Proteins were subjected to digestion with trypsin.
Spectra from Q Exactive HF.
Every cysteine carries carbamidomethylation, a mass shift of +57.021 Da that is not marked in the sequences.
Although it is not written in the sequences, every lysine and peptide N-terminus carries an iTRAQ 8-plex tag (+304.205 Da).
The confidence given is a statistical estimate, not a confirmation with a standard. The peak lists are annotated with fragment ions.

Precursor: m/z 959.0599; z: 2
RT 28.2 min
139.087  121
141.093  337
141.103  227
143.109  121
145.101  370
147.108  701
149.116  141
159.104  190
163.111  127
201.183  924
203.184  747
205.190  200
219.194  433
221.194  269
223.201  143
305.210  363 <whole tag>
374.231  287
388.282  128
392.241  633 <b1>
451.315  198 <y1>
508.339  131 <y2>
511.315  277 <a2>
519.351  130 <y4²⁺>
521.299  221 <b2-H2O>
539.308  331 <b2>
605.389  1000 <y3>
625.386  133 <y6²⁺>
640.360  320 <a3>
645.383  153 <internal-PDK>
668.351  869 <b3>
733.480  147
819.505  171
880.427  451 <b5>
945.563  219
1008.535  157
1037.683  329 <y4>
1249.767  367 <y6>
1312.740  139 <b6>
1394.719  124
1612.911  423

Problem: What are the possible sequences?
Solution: SFEPDKPGK
Match confidence: almost certain, 99%

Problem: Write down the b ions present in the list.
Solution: b1, b2, b3, b5 and b6.